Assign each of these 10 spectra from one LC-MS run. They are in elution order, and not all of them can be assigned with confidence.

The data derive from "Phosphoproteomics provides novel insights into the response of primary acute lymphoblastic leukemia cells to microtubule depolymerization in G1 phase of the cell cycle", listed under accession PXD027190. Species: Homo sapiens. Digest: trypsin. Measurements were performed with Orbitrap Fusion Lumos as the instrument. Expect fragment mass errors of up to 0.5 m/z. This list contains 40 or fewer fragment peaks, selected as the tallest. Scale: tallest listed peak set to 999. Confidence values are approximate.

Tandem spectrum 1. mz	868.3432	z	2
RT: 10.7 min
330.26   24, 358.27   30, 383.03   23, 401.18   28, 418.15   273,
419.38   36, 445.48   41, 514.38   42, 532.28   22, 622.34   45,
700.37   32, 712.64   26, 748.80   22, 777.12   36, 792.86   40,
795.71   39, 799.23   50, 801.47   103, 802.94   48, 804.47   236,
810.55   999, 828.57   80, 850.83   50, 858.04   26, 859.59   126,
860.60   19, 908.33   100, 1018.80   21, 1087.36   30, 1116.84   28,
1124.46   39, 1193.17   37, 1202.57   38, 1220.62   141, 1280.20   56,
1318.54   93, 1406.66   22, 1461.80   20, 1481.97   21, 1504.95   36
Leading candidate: [+229.1629]-QSS[+79.9663]SEQC[+57.0215]SDGEGR
Estimated confidence: tentative, 60%
Could also be: [+229.1629]-QSSS[+79.9663]EQC[+57.0215]SDGEGR (doubtful, 25%); [+229.1629]-QS[+79.9663]SSEQC[+57.0215]SDGEGR (doubtful, 5%)
Localization is not certain.
Protein: Isoform 2 of TBC1 domain family member 4 (TBC1D4, O60343-2)
Measured neutral mass: 1734.672 Da
Peak assignments (best match): b5-H2O at 810.55, y4 at 418.15, b9-H3PO4 at 1220.62, prec-H2O++ at 859.59, y8 at 908.33, b9 at 1318.54, b5 at 828.57, b3-H3PO4 at 514.38, b2 at 445.48, y10 at 1124.46, b1 at 358.27, y4-NH3 at 401.18, a1 at 330.26, b11-H3PO4 at 1406.66

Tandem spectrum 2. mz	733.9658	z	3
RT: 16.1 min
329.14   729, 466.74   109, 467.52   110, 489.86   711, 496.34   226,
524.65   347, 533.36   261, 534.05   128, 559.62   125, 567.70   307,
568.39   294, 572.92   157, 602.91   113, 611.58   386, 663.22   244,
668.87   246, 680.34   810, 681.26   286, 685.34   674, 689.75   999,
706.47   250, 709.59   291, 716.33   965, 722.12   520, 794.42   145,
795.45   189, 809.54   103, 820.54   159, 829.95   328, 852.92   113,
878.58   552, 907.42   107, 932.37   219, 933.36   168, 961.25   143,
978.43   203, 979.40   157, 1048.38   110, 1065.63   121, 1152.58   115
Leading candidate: [+229.1629]-M[+15.9949]ETVSNASSSS[+79.9663]NPSS[+79.9663]PGR
Estimated confidence: tentative, 50%
Could also be: [+229.1629]-M[+15.9949]ETVSNASSS[+79.9663]SNPSS[+79.9663]PGR (doubtful, 25%); [+229.1629]-M[+15.9949]ETVSNASS[+79.9663]SSNPSS[+79.9663]PGR (doubtful, 10%)
Localization is not certain.
Protein: Sister chromatid cohesion protein PDS5 homolog B (PDS5B, Q9NTI5)
Measured neutral mass: 2198.876 Da
Peak assignments (best match): y6 at 680.34, y3 at 329.14, b7++ at 489.86, y11++ or b10-H2O++ at 611.58, y9++ at 524.65, y10++ at 568.39, y6 M+1 at 681.26, b4 at 706.47, y6-NH3 at 663.22, y4 at 496.34, b7 at 978.43, b7 M+1 at 979.40, y7 at 794.42, y8 at 961.25, b8 at 1065.63, b9 at 1152.58, y11-H2O++ at 602.91, b14++ at 852.92, y9 at 1048.38, b6 at 907.42, b13++ at 809.54

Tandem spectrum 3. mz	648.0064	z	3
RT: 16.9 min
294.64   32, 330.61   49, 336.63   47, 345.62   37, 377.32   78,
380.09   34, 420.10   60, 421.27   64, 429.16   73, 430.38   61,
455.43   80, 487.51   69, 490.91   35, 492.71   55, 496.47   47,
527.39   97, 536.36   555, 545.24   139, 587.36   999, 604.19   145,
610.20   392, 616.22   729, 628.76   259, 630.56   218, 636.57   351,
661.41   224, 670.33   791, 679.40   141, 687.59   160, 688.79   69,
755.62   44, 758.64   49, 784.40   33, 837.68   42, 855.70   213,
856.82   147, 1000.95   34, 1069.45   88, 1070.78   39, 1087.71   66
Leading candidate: [+229.1629]-RSSDTSGS[+79.9663]PATPLK[+229.1629]
Estimated confidence: leaning, 65%
Could also be: [+229.1629]-RSSDTS[+79.9663]GSPATPLK[+229.1629] (doubtful, 10%); [+229.1629]-RS[+79.9663]SDTSGSPATPLK[+229.1629] (doubtful, 10%); none of these (doubtful, 15%)
Localization is not certain.
Measured neutral mass: 1940.997 Da
Peak assignments (best match): b10++ at 628.76, y6 at 855.70, y4 at 687.59, y6 M+1 at 856.82, b8-H2O at 1069.45, b2-H2O at 455.43, y4 M+1 at 688.79, b8 at 1087.71, y5 at 758.64, y6-H2O at 837.68

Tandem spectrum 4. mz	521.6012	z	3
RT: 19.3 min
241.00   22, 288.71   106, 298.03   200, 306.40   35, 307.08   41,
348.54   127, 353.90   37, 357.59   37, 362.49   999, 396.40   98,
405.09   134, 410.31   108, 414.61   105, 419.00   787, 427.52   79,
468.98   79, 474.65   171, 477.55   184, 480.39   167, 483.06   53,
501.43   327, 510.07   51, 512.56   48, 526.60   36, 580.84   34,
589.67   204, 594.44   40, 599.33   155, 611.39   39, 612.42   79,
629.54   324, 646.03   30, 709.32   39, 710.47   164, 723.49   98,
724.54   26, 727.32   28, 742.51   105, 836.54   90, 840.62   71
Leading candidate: [+229.1629]-LHNELQSGS[+79.9663]LR
Estimated confidence: fairly confident, 95%
Chemical formula: C60[13C]4H109N19[15N]O23P
Share of listed intensity explained: 61%
Protein: RRP12-like protein (RRP12, Q5JTH9)
Measured neutral mass: 1561.782 Da
Peak assignments: b4++ at 362.49, b5++ at 419.00, b9-H2O++ at 629.54, b9-H3PO4++ at 589.67, b3++ at 298.03, b2 at 480.39, y5 at 599.33, y7-H3PO4 at 742.51, b4 at 723.49, b5 at 836.54, b6++ at 483.06, b3 at 594.44, y6-H2O at 709.32, b7++ at 526.60, b10-H3PO4++ at 646.03, y6 at 727.32, b4 M+1 at 724.54

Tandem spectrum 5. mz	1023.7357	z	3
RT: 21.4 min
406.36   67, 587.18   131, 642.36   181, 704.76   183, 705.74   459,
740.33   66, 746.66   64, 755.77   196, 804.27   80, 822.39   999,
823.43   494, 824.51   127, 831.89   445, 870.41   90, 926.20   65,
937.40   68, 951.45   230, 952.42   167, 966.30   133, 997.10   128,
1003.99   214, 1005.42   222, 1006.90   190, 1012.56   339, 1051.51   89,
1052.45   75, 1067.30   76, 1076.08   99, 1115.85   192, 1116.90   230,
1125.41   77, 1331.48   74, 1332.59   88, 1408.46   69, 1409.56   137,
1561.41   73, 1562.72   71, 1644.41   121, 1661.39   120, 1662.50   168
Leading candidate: [+229.1629]-QNS[+79.9663]TPESDYDNTPNDMEPDGM[+15.9949]GSSR
Estimated confidence: tentative, 50%
Could also be: [+229.1629]-QNST[+79.9663]PESDYDNTPNDMEPDGM[+15.9949]GSSR (doubtful, 35%); none of these (doubtful, 15%)
Localization is not certain.
Protein: ARF GTPase-activating protein GIT2 (GIT2, Q14161)
Measured neutral mass: 3068.185 Da
Peak assignments (best match): y8 at 822.39, y8 M+1 at 823.43, y9 or y17++ at 951.45, y20++ at 1116.90, y14++ at 755.77, b17-H2O++ or b17-NH3++ at 1115.85, y13++ at 704.76, b4-H3PO4 at 642.36, b6 at 966.30, b12 at 1661.39, b21++ at 1332.59, y8-H2O at 804.27, b9 at 1331.48, y13 at 1408.46, y4 at 406.36, b4 at 740.33

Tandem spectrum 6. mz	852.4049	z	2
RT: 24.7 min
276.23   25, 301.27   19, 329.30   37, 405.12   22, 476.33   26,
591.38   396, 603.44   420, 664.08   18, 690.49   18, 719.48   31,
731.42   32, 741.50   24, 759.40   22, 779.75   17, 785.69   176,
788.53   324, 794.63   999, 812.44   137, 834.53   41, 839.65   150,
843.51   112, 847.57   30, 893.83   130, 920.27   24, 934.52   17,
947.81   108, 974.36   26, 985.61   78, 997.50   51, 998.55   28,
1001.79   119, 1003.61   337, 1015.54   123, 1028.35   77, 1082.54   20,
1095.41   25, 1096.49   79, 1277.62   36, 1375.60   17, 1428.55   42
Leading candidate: [+229.1629]-VFDQQSS[+79.9663]PMVTR
Estimated confidence: fairly confident, 90%
Could also be: [+229.1629]-VFDQQS[+79.9663]SPMVTR (doubtful, 10%)
Localization is not certain.
Chemical formula: C67[13C]4H116N18[15N]O25PS
Share of listed intensity explained: 41%
Protein: Phosphatidylinositol 3,4,5-trisphosphate 5-phosphatase 2 (INPPL1, O15357)
Measured neutral mass: 1702.795 Da
Peak assignments (best match): y5 at 603.44, b3 at 591.38, b7-H3PO4 at 1003.61, y9-H3PO4 at 1015.54, prec-H2O++ at 843.51, y9-NH3 at 1096.49, y8 at 985.61, b1 at 329.30, y11-H3PO4 at 1277.62, b4 at 719.48, b5 at 847.57, b2 at 476.33, y2 at 276.23, y9-H2O at 1095.41, y7-H3PO4 at 759.40, a1 at 301.27, b6 at 934.52, y11 at 1375.60

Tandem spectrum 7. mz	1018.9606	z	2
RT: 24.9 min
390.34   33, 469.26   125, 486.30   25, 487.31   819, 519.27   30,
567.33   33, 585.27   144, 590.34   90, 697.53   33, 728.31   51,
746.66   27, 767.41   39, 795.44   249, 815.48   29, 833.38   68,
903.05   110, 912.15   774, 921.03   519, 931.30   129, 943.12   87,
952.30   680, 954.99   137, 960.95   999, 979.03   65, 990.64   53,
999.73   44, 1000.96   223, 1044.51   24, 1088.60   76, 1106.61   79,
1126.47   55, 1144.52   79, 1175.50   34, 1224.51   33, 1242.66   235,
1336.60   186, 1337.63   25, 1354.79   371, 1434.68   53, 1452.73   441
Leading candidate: [+229.1629]-S[+79.9663]STPLPTISSS[+79.9663]AENTR
Estimated confidence: doubtful, 15%
Could also be: [+229.1629]-S[+79.9663]STPLPTIS[+79.9663]SSAENTR (doubtful, 15%); [+229.1629]-S[+79.9663]STPLPTISS[+79.9663]SAENTR (doubtful, 15%); [+229.1629]-SS[+79.9663]TPLPTISSS[+79.9663]AENTR (doubtful, 15%); none of these (tentative, 40%)
Localization is not certain.
Measured neutral mass: 2035.907 Da
Peak assignments (best match): b3-H3PO4 at 487.31, y13 at 1452.73, y13-H3PO4 at 1354.79, b5 at 795.44, y11 at 1242.66, b3 at 585.27, y8 at 931.30, y5 at 590.34, b8 at 1106.61, y11-H3PO4 at 1144.52, b8-H2O at 1088.60, y8-H3PO4 at 833.38, y13-H2O at 1434.68, a5 at 767.41, b9-H2O at 1175.50, y3 at 390.34, b3-H2O at 567.33, y11-H2O at 1224.51, b5-H3PO4 at 697.53, y4 at 519.27, y9 at 1044.51

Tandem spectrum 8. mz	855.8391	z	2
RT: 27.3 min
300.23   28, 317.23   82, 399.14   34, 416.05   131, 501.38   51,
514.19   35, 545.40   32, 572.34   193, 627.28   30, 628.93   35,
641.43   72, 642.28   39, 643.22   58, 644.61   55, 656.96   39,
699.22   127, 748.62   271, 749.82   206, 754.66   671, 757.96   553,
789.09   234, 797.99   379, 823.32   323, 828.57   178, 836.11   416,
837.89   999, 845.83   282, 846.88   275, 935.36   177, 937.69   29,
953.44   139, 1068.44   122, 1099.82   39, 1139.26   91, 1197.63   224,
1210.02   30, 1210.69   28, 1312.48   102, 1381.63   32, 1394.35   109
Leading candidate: [+229.1629]-SPSAS[+79.9663]ITDEDS[+79.9663]NV
Estimated confidence: fairly confident, 95%
Chemical formula: C60[13C]4H106N15[15N]O34P2
Share of listed intensity explained: 33%
Protein: Liprin-beta-1 (PPFIBP1, Q86W92)
Measured neutral mass: 1709.664 Da
Peak assignments: y6 at 757.96, b9 at 1197.63, b4 at 572.34, b7-H2O at 935.36, b7 at 953.44, y4-H3PO4 at 416.05, b8 at 1068.44, y12 at 1394.35, b10 at 1312.48, y9 at 1139.26, b1 at 317.23, b5-H3PO4 at 641.43, y5 at 643.22, b3 at 501.38, b5-H3PO4 M+1 at 642.28, y4 at 514.19, y3 at 399.14, y5-H3PO4 at 545.40, b11-H3PO4 at 1381.63

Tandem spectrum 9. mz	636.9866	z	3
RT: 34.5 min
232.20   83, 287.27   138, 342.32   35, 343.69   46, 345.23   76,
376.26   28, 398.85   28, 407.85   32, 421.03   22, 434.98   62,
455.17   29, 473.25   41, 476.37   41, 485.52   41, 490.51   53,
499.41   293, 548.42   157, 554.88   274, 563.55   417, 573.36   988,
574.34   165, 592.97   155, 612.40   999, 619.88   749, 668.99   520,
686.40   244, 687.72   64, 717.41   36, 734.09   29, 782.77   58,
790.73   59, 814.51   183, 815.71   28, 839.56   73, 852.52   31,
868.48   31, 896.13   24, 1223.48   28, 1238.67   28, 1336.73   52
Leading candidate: [+229.1629]-DLIS[+79.9663]NNEQLPMLGR
Estimated confidence: confident, 99%
Chemical formula: C75[13C]4H135N21[15N]O28PS
Share of listed intensity explained: 84%
Protein: HLA class II histocompatibility antigen gamma chain (CD74, P04233)
Measured neutral mass: 1907.938 Da
Peak assignments: b8++ at 612.40, y5 at 573.36, b9-H3PO4++ at 619.88, b9++ at 668.99, b8-H3PO4++ at 563.55, b7-H3PO4++ at 499.41, y6 at 686.40, y7 at 814.51, y5 M+1 at 574.34, b7++ at 548.42, y5++ at 287.27, y2 at 232.20, b12++ at 839.56, b12-H3PO4++ at 790.73, b9 at 1336.73, y6++ at 343.69, y4 at 476.37, y7++ at 407.85, b5 at 852.52, b6-H3PO4 at 868.48, b9-H3PO4 at 1238.67, y7-H2O++ at 398.85, y7 M+1 at 815.71, b8 at 1223.48

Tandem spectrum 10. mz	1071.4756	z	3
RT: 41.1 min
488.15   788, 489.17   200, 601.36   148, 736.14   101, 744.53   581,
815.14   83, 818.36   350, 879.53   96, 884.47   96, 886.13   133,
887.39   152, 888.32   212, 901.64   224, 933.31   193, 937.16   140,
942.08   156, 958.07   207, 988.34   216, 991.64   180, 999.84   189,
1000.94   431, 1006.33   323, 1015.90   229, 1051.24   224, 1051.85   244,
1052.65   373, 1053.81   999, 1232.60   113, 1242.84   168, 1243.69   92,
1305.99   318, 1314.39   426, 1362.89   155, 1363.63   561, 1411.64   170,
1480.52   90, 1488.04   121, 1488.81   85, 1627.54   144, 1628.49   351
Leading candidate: [+229.1629]-LLDLSDS[+79.9663]TSVAS[+79.9663]FPSADETDGNLPESR
Estimated confidence: doubtful, 25%
Could also be: [+229.1629]-LLDLS[+79.9663]DSTSVAS[+79.9663]FPSADETDGNLPESR (doubtful, 20%); [+229.1629]-LLDLSDSTS[+79.9663]VAS[+79.9663]FPSADETDGNLPESR (doubtful, 15%); [+229.1629]-LLDLSDST[+79.9663]SVAS[+79.9663]FPSADETDGNLPESR (doubtful, 10%); none of these (doubtful, 30%)
Localization is not certain.
Measured neutral mass: 3211.405 Da
Peak assignments (best match): y4 at 488.15, y14++ at 744.53, b23-H3PO4++ at 1314.39, y15++ at 818.36, y16++ at 901.64, y9 at 988.34, y4 M+1 at 489.17, b17-H3PO4++ at 999.84, b11 or b24++ at 1411.64, b16-H3PO4++ at 942.08, b24-H3PO4++ or b23++ at 1362.89, y8 at 887.39, y5 at 601.36, y17++ at 937.16, y11 at 1232.60, b12-H3PO4 at 1480.52